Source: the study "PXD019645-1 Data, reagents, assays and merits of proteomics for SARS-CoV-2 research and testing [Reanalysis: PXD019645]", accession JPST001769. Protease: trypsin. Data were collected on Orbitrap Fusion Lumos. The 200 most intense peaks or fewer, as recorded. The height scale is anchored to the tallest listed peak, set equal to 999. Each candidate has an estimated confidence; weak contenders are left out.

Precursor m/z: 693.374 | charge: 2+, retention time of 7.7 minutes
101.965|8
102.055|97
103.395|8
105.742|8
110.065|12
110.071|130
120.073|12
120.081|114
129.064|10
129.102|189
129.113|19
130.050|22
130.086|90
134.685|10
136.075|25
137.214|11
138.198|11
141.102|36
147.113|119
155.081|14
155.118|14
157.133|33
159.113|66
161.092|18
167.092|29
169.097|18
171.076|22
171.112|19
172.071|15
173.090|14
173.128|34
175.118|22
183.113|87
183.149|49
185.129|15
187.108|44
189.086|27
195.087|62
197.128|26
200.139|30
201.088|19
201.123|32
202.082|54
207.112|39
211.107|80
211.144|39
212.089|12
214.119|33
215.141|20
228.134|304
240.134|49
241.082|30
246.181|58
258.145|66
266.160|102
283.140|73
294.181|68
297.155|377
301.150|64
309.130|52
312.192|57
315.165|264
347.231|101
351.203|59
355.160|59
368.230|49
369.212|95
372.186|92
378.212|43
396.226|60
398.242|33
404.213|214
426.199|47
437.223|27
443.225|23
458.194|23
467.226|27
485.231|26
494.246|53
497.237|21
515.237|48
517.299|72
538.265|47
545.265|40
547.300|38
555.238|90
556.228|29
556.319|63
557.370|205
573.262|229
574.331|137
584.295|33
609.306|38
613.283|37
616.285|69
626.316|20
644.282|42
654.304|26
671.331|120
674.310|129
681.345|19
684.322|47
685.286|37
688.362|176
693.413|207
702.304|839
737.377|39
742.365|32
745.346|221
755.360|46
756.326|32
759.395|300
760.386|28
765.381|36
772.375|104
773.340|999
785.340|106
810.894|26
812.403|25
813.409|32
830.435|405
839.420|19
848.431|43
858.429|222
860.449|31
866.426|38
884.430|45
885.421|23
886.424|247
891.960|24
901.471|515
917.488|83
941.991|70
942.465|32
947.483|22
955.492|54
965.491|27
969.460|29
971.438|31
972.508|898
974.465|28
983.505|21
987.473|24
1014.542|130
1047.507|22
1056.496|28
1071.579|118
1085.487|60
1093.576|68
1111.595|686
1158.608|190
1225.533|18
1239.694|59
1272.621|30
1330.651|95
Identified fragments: 972.508 y11; 901.471 y10; 830.435 y9; 297.155 b3-H2O; 228.134 b2; 759.395 y8; 315.165 b3; 404.213 y4; 1158.608 y13; 129.102 y1-H2O; 688.362 y7; 671.331 y7-NH3; 147.113 y1; 1071.579 y12; 102.055 immonium E; 372.186 int NSVA; 130.086 y1-NH3; 211.107 b2-NH3; 283.140 int NSV-H2O; 517.299 y5; 258.145 y2-H2O; 301.150 int NSV; 396.226 b4-H2O; 955.492 y11-NH3; 214.119 int AAA; 742.365 y8-NH3; 813.409 y9-NH3; 200.139 a2
Assignment: LNSVAAAANGLGAEK
Estimated probability: 0.99
Modifications: none
Elemental formula: C58H100N18O21
Theoretical neutral mass: 1384.7310 Da
Matched intensity: 37%